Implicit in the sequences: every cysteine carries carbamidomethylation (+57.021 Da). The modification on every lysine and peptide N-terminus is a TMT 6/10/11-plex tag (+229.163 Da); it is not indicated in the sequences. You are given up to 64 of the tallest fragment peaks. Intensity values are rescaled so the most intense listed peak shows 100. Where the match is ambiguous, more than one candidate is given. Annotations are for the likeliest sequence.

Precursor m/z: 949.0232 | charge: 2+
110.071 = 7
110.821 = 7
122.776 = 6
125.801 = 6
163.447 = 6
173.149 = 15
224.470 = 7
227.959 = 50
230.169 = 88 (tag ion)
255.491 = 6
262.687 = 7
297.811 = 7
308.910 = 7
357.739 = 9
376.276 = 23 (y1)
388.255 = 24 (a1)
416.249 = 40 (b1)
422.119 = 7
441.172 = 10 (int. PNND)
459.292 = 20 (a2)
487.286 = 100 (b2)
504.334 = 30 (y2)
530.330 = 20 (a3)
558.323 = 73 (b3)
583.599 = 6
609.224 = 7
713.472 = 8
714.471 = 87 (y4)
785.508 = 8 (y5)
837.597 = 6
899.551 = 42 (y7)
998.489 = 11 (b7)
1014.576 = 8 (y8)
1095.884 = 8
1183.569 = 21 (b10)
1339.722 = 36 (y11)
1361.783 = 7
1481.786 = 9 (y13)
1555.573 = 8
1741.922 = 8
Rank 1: WAAPNNDGGAPIQK
Reliability: 0.99
Runners-up: nothing close
Modified residues: only the fixed ones
Chemical formula: C79[13C]8H135N21[15N]2O24
Intensity explained: 76%
Precursor neutral mass: 1896.032 Da
Order taken from the database: P4-N6, P11-I12

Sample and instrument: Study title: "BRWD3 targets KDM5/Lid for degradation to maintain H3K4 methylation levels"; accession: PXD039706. The sample material stems from Drosophila melanogaster. Sample details: material: embryos; time: 18-24 h after egg laying; extract: anti-HA immunoprecipitation; mixed conditions: BRWD3-HA IP and Oregon-R control IP, 3 replicates each. The protein sample was treated with trypsin for digestion. Spectra were acquired by HCD fragmentation; the instrument was Orbitrap Fusion.